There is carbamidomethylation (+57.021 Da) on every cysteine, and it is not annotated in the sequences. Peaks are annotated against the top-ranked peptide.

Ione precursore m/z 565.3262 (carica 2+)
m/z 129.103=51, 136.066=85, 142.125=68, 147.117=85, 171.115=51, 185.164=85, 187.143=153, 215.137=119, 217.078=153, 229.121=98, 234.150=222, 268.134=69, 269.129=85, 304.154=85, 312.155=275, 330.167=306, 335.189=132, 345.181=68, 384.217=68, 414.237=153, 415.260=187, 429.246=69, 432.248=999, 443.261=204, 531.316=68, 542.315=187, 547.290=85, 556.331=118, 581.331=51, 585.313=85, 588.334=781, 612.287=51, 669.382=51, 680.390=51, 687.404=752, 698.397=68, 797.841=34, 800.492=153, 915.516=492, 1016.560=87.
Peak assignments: 129.103 y1-H2O; 187.143 a2; 215.137 b2; 312.155 b3-H2O; 330.167 b3; 335.189 y3; 414.237 y4-H2O; 432.248 y4; 531.316 y5; 542.315 b5; 556.331 parent-H2O^2; 581.331 b6-H2O; 588.334 y6; 669.382 y7-H2O; 680.390 b7-H2O; 687.404 y7; 698.397 b7; 800.492 y8; 915.516 y9; 1016.560 y10
Sequence: LTDIVGVPTSK (confidence 0.99)
Modified residues: none | Calculated monoisotopic mass: 1128.6390 Da | Intensity explained: 72% | Cleavages seen: 8 of 10

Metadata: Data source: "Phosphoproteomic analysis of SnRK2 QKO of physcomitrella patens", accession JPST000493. Phosphopeptide analysis by LC-MS/MS on a TripleTOF 5600; identification with Mascot and label-free quantification with Skyline. Proteins were digested with trypsin. What were the spectra measured on? TripleTOF 5600.